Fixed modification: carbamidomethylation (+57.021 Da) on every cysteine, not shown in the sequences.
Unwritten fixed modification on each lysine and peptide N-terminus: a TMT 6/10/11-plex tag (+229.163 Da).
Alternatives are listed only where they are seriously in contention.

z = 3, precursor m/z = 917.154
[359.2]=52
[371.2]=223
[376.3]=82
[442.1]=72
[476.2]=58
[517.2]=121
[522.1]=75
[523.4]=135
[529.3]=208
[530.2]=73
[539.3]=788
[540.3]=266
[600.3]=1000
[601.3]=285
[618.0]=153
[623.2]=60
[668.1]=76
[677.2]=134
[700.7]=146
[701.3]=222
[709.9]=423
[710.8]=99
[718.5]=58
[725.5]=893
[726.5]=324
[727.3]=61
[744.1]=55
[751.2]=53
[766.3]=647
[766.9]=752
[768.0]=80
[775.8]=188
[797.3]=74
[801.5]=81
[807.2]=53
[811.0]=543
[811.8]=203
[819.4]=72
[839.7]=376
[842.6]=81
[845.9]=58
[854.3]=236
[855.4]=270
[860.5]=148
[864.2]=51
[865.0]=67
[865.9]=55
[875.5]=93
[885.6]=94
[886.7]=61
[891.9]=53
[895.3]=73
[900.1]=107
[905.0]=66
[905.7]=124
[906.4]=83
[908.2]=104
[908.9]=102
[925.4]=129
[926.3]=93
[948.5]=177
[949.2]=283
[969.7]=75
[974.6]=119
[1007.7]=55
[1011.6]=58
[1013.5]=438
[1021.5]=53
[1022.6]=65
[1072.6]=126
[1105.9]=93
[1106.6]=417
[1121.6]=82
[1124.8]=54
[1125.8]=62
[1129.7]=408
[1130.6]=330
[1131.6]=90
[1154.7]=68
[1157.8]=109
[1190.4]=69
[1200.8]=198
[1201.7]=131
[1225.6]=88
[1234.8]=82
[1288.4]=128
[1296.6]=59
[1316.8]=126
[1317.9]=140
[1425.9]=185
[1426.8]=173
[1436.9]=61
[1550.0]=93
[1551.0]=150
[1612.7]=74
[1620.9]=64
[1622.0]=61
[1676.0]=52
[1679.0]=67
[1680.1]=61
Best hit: EAVAPPPDDLTTLAGFAEWPAPVR
Match confidence: 99%
Modifications: only the fixed ones; Elemental formula: C124[13C]4H194N29[15N]O37; Calculated monoisotopic mass: 2748.4326 Da; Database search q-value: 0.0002; Organism: Paratrimastix pyriformis; Precursor neutral mass: 2748.440 Da; Order not shown by the fragments: A2-V3, P5-D9, P22-V23
Fragment assignments: y3 +PVR = 371.2 | y4 +A = 442.1 | y5 +P = 539.3 | y6 +W = 725.5 | y7 +E = 854.3 | y8 +A = 925.4 | y9 +F = 1072.6 | y10 +G = 1129.7 | y11 +A = 1200.8 | b1 +E = 359.2 | b3 +AV = 529.3 | b4 +A = 600.3 | b9 = 1121.6 | b10 +L = 1234.8 | b10^2 = 618.0 | b12 +TT = 1436.9 | b13 +L = 1550.0 | b13^2 = 775.8 | b14 +A = 1620.9 | b14^2 = 811.0 | b15^2 +G = 839.7 | b17^2 +FA = 948.5 | b18^2 +E = 1013.5 | b19^2 +W = 1105.9 | b20^2 +P = 1154.7 | b21^2 +A = 1190.4 | b23^2 +PV = 1288.4 | y12-17 = 1296.6 | y18-18^2 = 969.7 | b12-18^2 = 709.9 | b3 13C = 530.2 | y5 13C = 540.3 | b4 13C = 601.3 | y6 13C = 726.5 | y8 13C = 926.3 | y10 13C = 1130.6 | y11 13C = 1201.7 | b14 13C = 1622.0

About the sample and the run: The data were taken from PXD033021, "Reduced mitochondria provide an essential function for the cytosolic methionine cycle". Source organism: Paratrimastix pyriformis. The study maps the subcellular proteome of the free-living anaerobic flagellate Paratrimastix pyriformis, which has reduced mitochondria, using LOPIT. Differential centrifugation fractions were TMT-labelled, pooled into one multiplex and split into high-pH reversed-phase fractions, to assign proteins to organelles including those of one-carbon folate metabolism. Recorded for this sample: material: cells; tmt channels: differential centrifugation subcellular fractions (LOPIT). Protein digestion was performed with trypsin. Fragment spectra were generated by CID and measured on Orbitrap Fusion. Fragment m/z values are accurate only to about 0.5.